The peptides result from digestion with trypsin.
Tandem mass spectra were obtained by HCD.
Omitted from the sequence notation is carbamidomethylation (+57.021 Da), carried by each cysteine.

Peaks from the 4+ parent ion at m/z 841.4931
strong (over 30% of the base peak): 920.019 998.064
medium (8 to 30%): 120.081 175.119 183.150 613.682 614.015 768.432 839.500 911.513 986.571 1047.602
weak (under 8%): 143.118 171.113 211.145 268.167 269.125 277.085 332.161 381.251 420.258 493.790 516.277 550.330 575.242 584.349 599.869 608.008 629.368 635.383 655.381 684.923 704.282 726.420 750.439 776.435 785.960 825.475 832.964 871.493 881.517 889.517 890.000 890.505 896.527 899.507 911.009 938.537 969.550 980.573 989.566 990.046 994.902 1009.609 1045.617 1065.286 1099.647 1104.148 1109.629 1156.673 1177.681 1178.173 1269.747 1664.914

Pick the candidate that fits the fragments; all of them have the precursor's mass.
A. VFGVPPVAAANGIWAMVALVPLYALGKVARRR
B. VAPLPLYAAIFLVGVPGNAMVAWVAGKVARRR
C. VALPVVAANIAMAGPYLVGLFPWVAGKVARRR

B - VAPLPLYAAIFLVGVPGNAMVAWVAGKVARRR.

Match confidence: very high
What each peak is: 920.019 is y17(2+) | 998.064 is y19(2+) | 614.015 is y17(3+) iso1 | 911.513 is y17-NH3(2+) | 613.682 is y17(3+) | 120.081 is F immonium | 1047.602 is y20(2+) | 175.119 is y1 | 183.150 is internal PL-CO | 969.550 is y18(2+) | 1178.173 is y22(2+) iso1 | 629.368 is internal PLYAAI | 1156.673 is b11 | 750.439 is y13(2+) | 211.145 is internal PL | 143.118 is a2 | 635.383 is y11(2+) | 268.167 is b3 | 684.923 is y12(2+) | 871.493 is y16(2+) | 171.113 is b2 | 1009.609 is b10 | 599.869 is y10(2+) | 1104.148 is y21(2+) | 1269.747 is b12 | 896.527 is b9 | 825.475 is b8 | 1177.681 is y22(2+) | 655.381 is internal PLPLYA | 381.251 is b4 | 785.960 is y14(2+) | 584.349 is internal PLPLY | 269.125 is internal PGN | 994.902 is y28(3+)